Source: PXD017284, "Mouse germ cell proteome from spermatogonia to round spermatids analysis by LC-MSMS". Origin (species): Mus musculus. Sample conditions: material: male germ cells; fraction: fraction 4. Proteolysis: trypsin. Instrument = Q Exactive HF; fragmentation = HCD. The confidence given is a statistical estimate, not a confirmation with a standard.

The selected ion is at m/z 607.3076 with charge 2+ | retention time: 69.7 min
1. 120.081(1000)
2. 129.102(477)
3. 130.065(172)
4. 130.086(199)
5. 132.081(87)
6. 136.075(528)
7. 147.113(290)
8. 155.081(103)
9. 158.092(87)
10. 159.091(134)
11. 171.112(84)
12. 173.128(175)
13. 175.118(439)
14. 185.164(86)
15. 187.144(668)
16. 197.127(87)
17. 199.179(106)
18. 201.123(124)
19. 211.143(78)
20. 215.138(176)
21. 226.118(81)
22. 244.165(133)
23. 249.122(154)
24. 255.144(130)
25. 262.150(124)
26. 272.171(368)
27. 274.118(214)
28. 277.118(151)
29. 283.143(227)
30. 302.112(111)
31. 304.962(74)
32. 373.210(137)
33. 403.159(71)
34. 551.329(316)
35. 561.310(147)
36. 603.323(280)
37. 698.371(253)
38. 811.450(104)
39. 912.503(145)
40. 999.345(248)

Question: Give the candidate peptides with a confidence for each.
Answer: DWTIHSWIR
Conf.: very high, 99%

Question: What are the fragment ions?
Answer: y1-17 (158.092) | imm(W) (159.091) | y1 (175.118) | a2 (274.118) | b2 (302.112) | b3 (403.159) | y4 (561.310) | y5 (698.371) | y6 (811.450) | y7 (912.503)

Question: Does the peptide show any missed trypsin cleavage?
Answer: No missed cleavages.

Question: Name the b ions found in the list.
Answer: b2 and b3.

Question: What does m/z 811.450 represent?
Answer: The m/z 811.450 peak is y6, meaning the last 6 residues (IHSWIR), charge 1+.

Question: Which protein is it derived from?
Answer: Small ribosomal subunit protein mS27 (Mrps27, Q8BK72), residues 106 to 114.